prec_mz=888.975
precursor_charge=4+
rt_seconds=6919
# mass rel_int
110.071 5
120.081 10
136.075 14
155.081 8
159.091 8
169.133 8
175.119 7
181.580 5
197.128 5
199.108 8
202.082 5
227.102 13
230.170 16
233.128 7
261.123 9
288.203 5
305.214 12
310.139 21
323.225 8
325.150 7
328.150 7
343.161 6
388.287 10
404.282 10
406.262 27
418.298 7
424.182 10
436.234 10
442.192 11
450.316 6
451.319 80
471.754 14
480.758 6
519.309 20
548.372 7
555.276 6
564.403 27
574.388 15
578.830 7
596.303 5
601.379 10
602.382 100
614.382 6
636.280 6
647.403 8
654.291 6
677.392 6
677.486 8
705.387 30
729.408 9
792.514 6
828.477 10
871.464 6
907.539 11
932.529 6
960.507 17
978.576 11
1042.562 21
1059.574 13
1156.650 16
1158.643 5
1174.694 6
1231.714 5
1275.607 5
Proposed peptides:
#1 (+304.21)-TPVPETNIPGSTPTMPYFSGPVADDLIK(+304.21) (prob. 90%)
Mods: a TMTpro tag on the N-terminus and a TMTpro tag on K28; Chemical formula: C149[13C]14H256N32[15N]4O49S; Calculated mass: 3551.8719 Da; Explained intensity: 59%; Backbone bonds with an ion: 12 of 27; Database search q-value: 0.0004; From protein: Receptor-interacting serine/threonine-protein kinase 1 (Ripk1, Q60855); Position in protein: 492-519; Protein's organism: Mus musculus; Neutral mass: 3551.871 Da
Matched peaks:
- immonium F, 120.08
- immonium Y, 136.08
- internal-PG, 155.08
- internal-PV-CO, 169.13
- internal-PV, 197.13
- internal-TP, 199.11
- internal-PE, 227.10
- internal-PY-CO, 233.13
- internal-PY, 261.12
- tag ion, 305.21
- internal-PET-H2O, 310.14
- internal-PET, 328.15
- internal-PGST, 343.16
- b1, 406.26
- internal-PETN, 442.19
- y1, 451.32
- internal-PETNI, 555.28
- y2, 564.40
- a3, 574.39
- b3, 602.38
- y3, 677.49
- y4, 792.51
- b5, 828.48
- y5, 907.54
- y6, 978.58
- b8, 1156.65
- y8, 1174.69
- y9, 1231.71

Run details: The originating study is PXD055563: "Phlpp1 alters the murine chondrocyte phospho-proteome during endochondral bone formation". Species: Mus musculus. Sample details: material: chondrocytes; extract: total protein (unenriched); fraction: 04. Protease used: trypsin. Acquisition instrument: Orbitrap Fusion Lumos.